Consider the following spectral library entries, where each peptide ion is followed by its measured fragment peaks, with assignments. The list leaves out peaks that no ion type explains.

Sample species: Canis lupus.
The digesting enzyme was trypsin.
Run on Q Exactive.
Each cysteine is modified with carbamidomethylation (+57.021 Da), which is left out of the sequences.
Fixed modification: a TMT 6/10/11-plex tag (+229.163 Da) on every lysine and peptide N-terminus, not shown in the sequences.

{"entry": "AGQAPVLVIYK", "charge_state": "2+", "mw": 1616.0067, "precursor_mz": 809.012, "mzs": [101.071, 136.076, 169.097, 169.134, 186.087, 197.129, 213.160, 230.171, 268.166, 273.213, 301.208, 310.213, 330.235, 358.230, 376.277, 409.281, 458.293, 486.288, 522.367, 529.330, 539.340, 557.325, 652.424, 725.452, 751.494, 753.448, 800.505, 864.577, 866.532, 965.601, 1060.699, 1078.689, 1131.735, 1241.750, 1242.773], "intensities": [0.05, 0.13, 0.03, 0.05, 0.03, 0.10, 0.03, 1.00, 0.02, 0.12, 0.21, 0.12, 0.03, 0.17, 0.45, 0.07, 0.18, 0.52, 0.03, 0.18, 0.33, 0.49, 0.25, 0.08, 0.13, 0.23, 0.05, 0.10, 0.22, 0.19, 0.27, 0.09, 0.06, 0.04, 0.03], "annotation": ["immonium Q", "immonium Y", "internal AP", "internal PV-CO", "internal GQ", "internal PV", "internal VL", "cleaved tag", "internal APV", "a1", "b1", "internal PVL", "a2", "b2", "y1", "internal PVLV", "a3", "b3", "internal PVLVI", "a4", "y2", "b4", "y3", "a6", "y4", "b6", "prec-NH3^2+", "y5", "b7", "b8", "y7", "b9", "y8", "b10", "y9-NH3"]}
Match confidence: 99%